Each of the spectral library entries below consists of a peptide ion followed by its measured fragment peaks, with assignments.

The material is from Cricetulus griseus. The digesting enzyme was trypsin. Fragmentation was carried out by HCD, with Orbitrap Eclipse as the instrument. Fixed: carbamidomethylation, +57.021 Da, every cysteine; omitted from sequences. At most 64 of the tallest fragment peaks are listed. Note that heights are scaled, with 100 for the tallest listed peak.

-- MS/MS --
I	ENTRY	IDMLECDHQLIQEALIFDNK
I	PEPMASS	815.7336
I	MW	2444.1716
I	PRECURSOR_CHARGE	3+
mass | rel_int | Ion
---: | ---: | ---:
181.621 | 13 | 
183.113 | 13 | 
201.124 | 33 | a2
217.137 | 11 | 
227.103 | 15 | 
229.119 | 85 | b2
242.150 | 12 | internal QL
258.109 | 17 | internal QE
261.156 | 59 | y2
329.146 | 14 | internal QEA
355.071 | 21 | 
356.146 | 23 | 
360.160 | 56 | b3
376.184 | 41 | y3
469.230 | 13 | 
523.253 | 100 | y4
530.279 | 11 | y9-H2O^2
530.780 | 19 | 
571.736 | 18 | b9^2
598.274 | 12 | 
614.281 | 23 | 
614.782 | 27 | 
628.279 | 14 | b10^2
628.779 | 14 | b10^2 13C
636.337 | 61 | y5
749.421 | 50 | y6
783.312 | 15 | 
785.429 | 18 | 
806.392 | 41 | 
813.370 | 10 | b13^2
813.872 | 18 | b13^2 13C
820.458 | 45 | y7
826.385 | 13 | 
849.390 | 14 | 
896.398 | 18 | 
921.420 | 16 | 
922.453 | 16 | y15^2
922.957 | 29 | y15^2 13C
949.501 | 47 | y8
978.473 | 24 | y16-NH3^2
986.971 | 15 | y16^2
987.479 | 53 | 
1027.437 | 11 | 
1034.505 | 18 | y17-H2O^2
1043.518 | 20 | y17^2
1044.022 | 50 | 
1060.537 | 30 | y9-NH3
1077.560 | 49 | y9
1101.031 | 13 | 
1109.039 | 11 | y18^2
1109.542 | 78 | 
1142.466 | 25 | b9
1143.468 | 28 | b9 13C
1158.545 | 17 | 
1163.547 | 14 | 
1166.558 | 11 | y19^2
1167.056 | 68 | 
1190.644 | 24 | y10
1255.548 | 46 | b10
1256.551 | 57 | b10 13C
1304.732 | 12 | 
1368.632 | 31 | b11
1369.634 | 40 | b11 13C
1405.677 | 14 | 
Match confidence: 99%

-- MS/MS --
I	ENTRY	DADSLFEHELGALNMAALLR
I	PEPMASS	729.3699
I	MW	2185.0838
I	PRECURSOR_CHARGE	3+
mass | rel_int | Ion
---: | ---: | ---:
159.077 | 35 | a2
173.129 | 30 | internal SL-CO
175.119 | 39 | y1
181.624 | 61 | 
187.072 | 31 | b2
199.180 | 10 | internal LL-CO
201.124 | 34 | internal SL
211.145 | 7 | 
215.140 | 9 | 
227.176 | 9 | internal LL
228.134 | 14 | internal LN
242.151 | 9 | internal LGA
288.203 | 8 | y2
302.099 | 12 | b3
314.208 | 16 | 
315.167 | 8 | 
371.120 | 10 | b4-H2O
401.287 | 24 | y3
472.325 | 48 | y4
543.363 | 78 | y5
598.759 | 8 | 
607.771 | 13 | b11^2
632.780 | 8 | 
637.298 | 9 | 
656.307 | 7 | 
667.458 | 9 | 
674.403 | 58 | y6
704.893 | 8 | y13^2
716.369 | 7 | 
771.416 | 10 | y7-NH3
784.361 | 9 | 
788.446 | 100 | y7
799.415 | 16 | 
801.880 | 19 | 
808.422 | 9 | 
822.375 | 13 | b15^2
834.437 | 9 | y15-NH3^2
837.415 | 12 | 
842.948 | 23 | y15^2
851.417 | 17 | 
858.372 | 7 | 
873.500 | 7 | 
899.487 | 12 | y16^2
900.511 | 9 | 
901.528 | 27 | y8
906.107 | 19 | 
934.492 | 17 | y17-NH3^2
943.006 | 20 | y17^2
992.008 | 11 | y18-NH3^2
992.507 | 14 | y18-NH3^2 13C
1000.519 | 32 | y18^2
1012.561 | 13 | y10-NH3
1029.585 | 28 | y10
1031.557 | 21 | 
1044.429 | 29 | b9
1052.540 | 11 | 
1142.677 | 10 | y11
1144.644 | 11 | 
1157.515 | 16 | b10
1214.534 | 29 | b11
1257.719 | 13 | 
1267.551 | 7 | b12-H2O
1285.570 | 64 | b12
1398.651 | 17 | b13
Match confidence: 99%

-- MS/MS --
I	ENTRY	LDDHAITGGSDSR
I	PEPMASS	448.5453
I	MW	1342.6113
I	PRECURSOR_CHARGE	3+
mass | rel_int | Ion
---: | ---: | ---:
129.102 | 19 | 
133.043 | 11 | 
136.076 | 23 | 
143.118 | 9 | 
147.113 | 9 | 
159.077 | 8 | internal TG
175.119 | 32 | y1
201.124 | 8 | a2
239.114 | 9 | 
252.115 | 9 | y5-H2O^2
253.094 | 9 | internal DH
254.630 | 10 | 
258.146 | 8 | 
259.159 | 8 | 
262.152 | 87 | y2
265.119 | 8 | 
267.109 | 49 | 
276.156 | 11 | 
280.626 | 11 | y6-H2O^2
290.147 | 16 | 
296.107 | 19 | 
314.675 | 8 | 
319.170 | 35 | 
324.131 | 10 | internal DHA
362.027 | 9 | 
362.183 | 41 | 
368.121 | 18 | internal DDH
377.179 | 20 | y3
379.197 | 30 | 
380.194 | 39 | 
388.202 | 18 | 
393.124 | 8 | 
397.221 | 49 | 
418.242 | 26 | 
426.247 | 11 | 
439.158 | 31 | internal DDHA
453.210 | 8 | a4
464.211 | 20 | y4
469.733 | 20 | 
481.205 | 14 | b4
508.253 | 38 | 
517.311 | 27 | 
521.233 | 39 | y5
524.248 | 22 | a5
549.750 | 27 | y11-NH3^2
552.243 | 71 | b5
553.627 | 9 | 
578.254 | 100 | y6
579.294 | 8 | 
598.258 | 22 | 
606.769 | 14 | y12-H2O^2
615.772 | 17 | y12^2
633.776 | 9 | 
635.279 | 16 | 
646.353 | 33 | 
653.290 | 8 | 
665.327 | 26 | b6
679.302 | 61 | y7
725.360 | 11 | 
757.385 | 9 | 
775.395 | 48 | 
792.386 | 15 | y8
863.423 | 15 | y9
938.459 | 17 | 
Match confidence: 99%

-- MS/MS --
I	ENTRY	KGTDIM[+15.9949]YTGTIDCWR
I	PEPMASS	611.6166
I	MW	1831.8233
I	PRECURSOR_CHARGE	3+
mass | rel_int | Ion
---: | ---: | ---:
147.113 | 9 | 
153.102 | 10 | 
169.134 | 10 | 
175.119 | 15 | y1
183.149 | 14 | 
187.144 | 18 | internal TI-CO
199.181 | 8 | 
201.106 | 14 | 
201.124 | 15 | 
211.144 | 11 | 
215.139 | 12 | internal TI
221.092 | 13 | 
233.132 | 22 | 
234.145 | 18 | 
258.145 | 9 | b5^2
276.156 | 9 | 
286.122 | 26 | 
331.663 | 16 | b6^2
402.199 | 8 | b4
418.267 | 14 | 
445.204 | 8 | y7-H2O^2
463.719 | 17 | b8^2
498.262 | 54 | b5-NH3
515.282 | 33 | b5
517.336 | 11 | 
521.230 | 34 | y3
590.296 | 10 | b11-H2O^2
598.321 | 16 | b6-CH4SO
622.317 | 14 | 
636.257 | 91 | y4
660.351 | 9 | 
662.319 | 45 | b6
703.415 | 8 | 
707.877 | 28 | 
708.379 | 66 | 
708.879 | 100 | 
716.385 | 10 | 
716.886 | 10 | 
729.367 | 8 | 
749.341 | 42 | y5
785.380 | 42 | 
786.880 | 18 | 
802.409 | 23 | 
802.910 | 54 | 
825.383 | 21 | b7
850.389 | 21 | y6
868.430 | 22 | 
874.479 | 22 | 
889.400 | 25 | y7-H2O
898.462 | 9 | 
907.411 | 70 | y7
912.455 | 11 | 
926.430 | 8 | b8
930.465 | 14 | 
990.450 | 15 | y8-H2O
995.518 | 21 | 
1003.520 | 11 | 
1008.457 | 12 | y8
1029.534 | 9 | 
1060.543 | 29 | 
1066.490 | 11 | b10-H2O
1084.500 | 11 | b10
1153.511 | 8 | y9-H2O
1171.523 | 8 | y9
Match confidence: 99%

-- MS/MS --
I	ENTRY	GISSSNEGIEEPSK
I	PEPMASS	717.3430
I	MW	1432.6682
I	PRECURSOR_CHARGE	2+
mass | rel_int | Ion
---: | ---: | ---:
129.066 | 4 | 
129.102 | 13 | y1-H2O
136.076 | 4 | 
143.118 | 96 | a2
145.097 | 4 | 
147.077 | 6 | internal SS-CO
147.113 | 10 | y1
157.061 | 8 | internal SS-H2O
171.113 | 56 | b2
175.072 | 6 | internal SS
175.119 | 9 | 
181.625 | 5 | 
213.124 | 7 | 
234.145 | 12 | y2
240.135 | 11 | b3-H2O
244.093 | 11 | internal NE
258.145 | 23 | b3
282.145 | 6 | internal EGI-H2O
300.156 | 4 | internal EGI
301.114 | 5 | internal NEG
309.156 | 5 | 
313.188 | 6 | y3-H2O
327.167 | 11 | b4-H2O
330.166 | 5 | 
331.125 | 4 | internal SNE
331.198 | 100 | y3
343.199 | 4 | 
400.268 | 4 | 
414.199 | 7 | b5-H2O
442.231 | 18 | y4-H2O
460.241 | 30 | y4
505.190 | 9 | 
571.272 | 8 | y5-H2O
589.284 | 43 | y5
614.279 | 4 | 
614.773 | 5 | 
623.283 | 4 | y12-H2O^2
630.274 | 5 | 
632.291 | 5 | y12^2
635.338 | 6 | 
640.260 | 4 | 
642.395 | 4 | 
647.302 | 4 | a7
658.271 | 7 | b7-NH3
675.297 | 7 | b7
695.759 | 4 | 
699.825 | 7 | 
702.368 | 15 | y6
708.339 | 7 | parent-H2O^2
715.292 | 4 | b8-NH3
759.389 | 83 | y7
863.450 | 5 | 
870.421 | 8 | y8-H2O
888.432 | 30 | y8
933.382 | 4 | 
978.475 | 9 | 
985.449 | 4 | y9-NH3
1002.475 | 43 | y9
1072.491 | 4 | 
1089.507 | 47 | y10
1176.538 | 42 | y11
1227.547 | 4 | 
1245.559 | 8 | y12-H2O
1263.570 | 72 | y12
Match confidence: 99%